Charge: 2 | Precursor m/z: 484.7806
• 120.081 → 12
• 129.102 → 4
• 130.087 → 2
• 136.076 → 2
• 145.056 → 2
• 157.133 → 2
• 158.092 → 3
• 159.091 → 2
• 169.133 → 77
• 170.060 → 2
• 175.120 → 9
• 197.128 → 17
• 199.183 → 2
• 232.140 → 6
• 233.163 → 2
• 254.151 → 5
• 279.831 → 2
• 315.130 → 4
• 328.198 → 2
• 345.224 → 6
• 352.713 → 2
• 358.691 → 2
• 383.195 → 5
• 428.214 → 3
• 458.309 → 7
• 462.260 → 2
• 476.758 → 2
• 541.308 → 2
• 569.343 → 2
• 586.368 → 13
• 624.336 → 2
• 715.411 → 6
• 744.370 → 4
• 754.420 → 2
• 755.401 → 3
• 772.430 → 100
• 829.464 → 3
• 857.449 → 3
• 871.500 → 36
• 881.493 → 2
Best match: PVGEQILGR
Posterior probability: 0.99
PTMs: none
Precursor mass error: +1.6 ppm
Matched intensity: 85%
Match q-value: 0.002
Neutral mass: 967.547 Da
Order taken from the database: none
Assigned peaks:
158.09,y1-NH3
169.13,a2
175.12,y1
197.13,b2
232.14,y2
254.15,b3
315.13,internal-GEQ
328.20,y3-NH3
345.22,y3
383.20,b4
428.21,internal-GEQI
458.31,y4
569.34,y5-NH3
586.37,y5
624.34,b6
715.41,y6
754.42,y7-H2O
755.40,y7-NH3
772.43,y7
871.50,y8

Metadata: The peptides come from proteins digested with trypsin. The spectra were recorded on Q Exactive HF.